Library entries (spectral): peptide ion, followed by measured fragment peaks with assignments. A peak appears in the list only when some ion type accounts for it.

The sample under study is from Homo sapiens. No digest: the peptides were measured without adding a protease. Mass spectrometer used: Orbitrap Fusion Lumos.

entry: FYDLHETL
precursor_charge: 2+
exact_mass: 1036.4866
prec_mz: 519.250
mz: [110.071, 120.081, 132.102, 136.076, 267.108, 283.144, 311.138, 366.176, 426.165, 495.219, 499.251, 529.240, 612.334, 709.352, 727.361, 805.353, 872.419, 890.424, 906.398]
intensity: [6.2, 100.0, 9.3, 38.2, 9.2, 75.7, 9.1, 23.4, 5.6, 29.9, 21.0, 8.2, 13.8, 14.2, 72.8, 13.7, 8.1, 61.5, 7.3]
assignment: ["imm(H)", "imm(F)", "y1", "imm(Y)", "internal-HE", "a2", "b2", "internal-DLH", "b3", "internal-DLHE", "y4", "internal-YDLH", "y5", "y6-H2O", "y6", "b6", "y7-H2O", "y7", "b7"]
Conf.: 99%

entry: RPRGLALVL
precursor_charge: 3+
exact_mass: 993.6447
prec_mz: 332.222
mz: [132.102, 231.170, 234.145, 432.281, 450.255, 563.341, 580.365, 623.409, 634.377, 651.403, 736.492, 747.463, 764.490]
intensity: [15.5, 1.1, 1.7, 1.9, 1.4, 3.2, 6.2, 49.2, 8.2, 61.2, 100.0, 4.8, 48.5]
assignment: ["y1", "y2", "b4++", "b8++", "b4-NH3", "b5-NH3", "b5", "a6", "b6-NH3", "b6", "a7", "b7-NH3", "b7"]
Conf.: 99%

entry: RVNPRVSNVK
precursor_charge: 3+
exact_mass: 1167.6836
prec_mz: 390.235
mz: [129.102, 130.086, 147.113, 246.181, 453.255, 546.323, 606.347, 623.372, 694.444, 705.414, 722.439, 782.451, 791.458, 792.446, 809.474, 895.520, 906.487, 923.516, 994.588, 1005.557, 1012.588, 1022.584, 1168.687]
intensity: [11.3, 8.8, 8.5, 1.2, 1.7, 1.8, 2.8, 5.0, 1.1, 1.1, 1.1, 1.1, 2.3, 2.1, 10.3, 32.7, 10.7, 100.0, 80.0, 2.3, 1.6, 13.9, 73.4]
assignment: ["y1-H2O", "y1-NH3", "y1", "y2", "b8-H2O++", "y5", "b5-NH3", "b5", "a6", "b6-NH3", "b6", "y7-NH3", "b7-H2O", "b7-NH3", "b7", "a8", "b8-NH3", "b8", "a9", "b9-NH3", "y9", "b9", "precursor"]
Conf.: 99%